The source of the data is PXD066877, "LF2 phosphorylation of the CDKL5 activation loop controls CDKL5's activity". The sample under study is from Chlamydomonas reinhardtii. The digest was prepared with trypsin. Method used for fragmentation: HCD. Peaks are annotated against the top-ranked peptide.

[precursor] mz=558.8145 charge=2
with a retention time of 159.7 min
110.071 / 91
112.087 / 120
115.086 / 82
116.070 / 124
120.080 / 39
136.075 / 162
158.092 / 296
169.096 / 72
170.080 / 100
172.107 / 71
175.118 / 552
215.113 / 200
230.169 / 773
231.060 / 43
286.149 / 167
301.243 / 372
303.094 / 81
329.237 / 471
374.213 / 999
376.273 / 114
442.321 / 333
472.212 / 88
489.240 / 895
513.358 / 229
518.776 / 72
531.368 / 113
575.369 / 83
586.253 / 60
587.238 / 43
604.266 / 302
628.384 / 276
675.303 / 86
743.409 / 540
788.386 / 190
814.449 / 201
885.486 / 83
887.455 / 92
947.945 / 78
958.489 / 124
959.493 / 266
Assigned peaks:
m/z 175.118: y1 +R
m/z 374.213: y4 +AAG
m/z 489.240: y5 +D
m/z 604.266: y6 +N(+0.98)
m/z 675.303: y7 +A
m/z 788.386: y8 +L
m/z 329.237: b1 +(+229.16)-V
m/z 442.321: b2 +L
m/z 513.358: b3 +A
m/z 628.384: b4 +N(+0.98)
m/z 743.409: b5 +D
m/z 814.449: b6 +A
m/z 885.486: b7 +A
m/z 158.092: y1-NH3
m/z 215.113: y2-NH3
m/z 286.149: y3-NH3
m/z 472.212: y5-NH3
m/z 586.253: y6-H2O
m/z 587.238: y6-NH3
m/z 301.243: a1
m/z 231.060: N(+0.98)D internal
m/z 112.087: R-NH3 immonium
m/z 230.169: cleaved tag
Best match: (+229.16)-VLAN(+0.98)DAAGR
Chance of being right: 99%
Modified residues: a TMT 6/10/11-plex tag on the N-terminus and deamidation on N4; Molecular formula: C44[13C]4H82N13[15N]O16; Monoisotopic mass: 1115.6138 Da; Precursor mass error: +0.6 ppm; Bond coverage: 8 of 8; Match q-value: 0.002; Measured neutral mass: 1115.614 Da